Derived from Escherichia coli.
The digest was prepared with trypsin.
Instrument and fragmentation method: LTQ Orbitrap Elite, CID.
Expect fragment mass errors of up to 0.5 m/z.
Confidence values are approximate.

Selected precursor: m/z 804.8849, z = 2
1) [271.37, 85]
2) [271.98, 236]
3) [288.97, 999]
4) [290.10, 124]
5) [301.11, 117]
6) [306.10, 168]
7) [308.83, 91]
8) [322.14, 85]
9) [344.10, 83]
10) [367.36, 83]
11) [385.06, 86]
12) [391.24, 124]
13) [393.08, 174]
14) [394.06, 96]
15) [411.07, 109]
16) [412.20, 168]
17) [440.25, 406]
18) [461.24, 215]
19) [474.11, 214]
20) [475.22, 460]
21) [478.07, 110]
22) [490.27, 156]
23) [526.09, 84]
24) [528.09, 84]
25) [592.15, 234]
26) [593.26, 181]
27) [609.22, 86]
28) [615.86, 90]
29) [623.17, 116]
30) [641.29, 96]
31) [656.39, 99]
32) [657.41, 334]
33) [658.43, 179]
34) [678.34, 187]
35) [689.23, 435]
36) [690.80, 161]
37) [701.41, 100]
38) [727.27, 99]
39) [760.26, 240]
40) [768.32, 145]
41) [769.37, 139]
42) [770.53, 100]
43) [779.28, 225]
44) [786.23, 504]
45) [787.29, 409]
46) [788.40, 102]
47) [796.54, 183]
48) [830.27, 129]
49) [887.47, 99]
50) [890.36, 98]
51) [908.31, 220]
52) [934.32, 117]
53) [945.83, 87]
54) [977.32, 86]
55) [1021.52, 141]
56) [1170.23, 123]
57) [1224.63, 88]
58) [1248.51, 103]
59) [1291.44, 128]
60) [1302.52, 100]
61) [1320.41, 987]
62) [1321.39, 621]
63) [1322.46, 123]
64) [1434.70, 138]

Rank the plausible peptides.
VMNSRLEFNNDNR [99%]

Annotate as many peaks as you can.
y2-NH3 271.98
y2 288.97
b6 701.41
y6 779.28
b7 830.27
y7-H2O 890.36
y7 908.31
b8 977.32
y8 1021.52
b11-H2O 1302.52
b11 1320.41
b11 iso1 1321.39
b12 1434.70

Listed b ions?
b6, b7, b8, b11 and b12.

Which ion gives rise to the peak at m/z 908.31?
m/z 908.31 represents y7, namely the last 7 residues (EFNNDNR), charge 1+.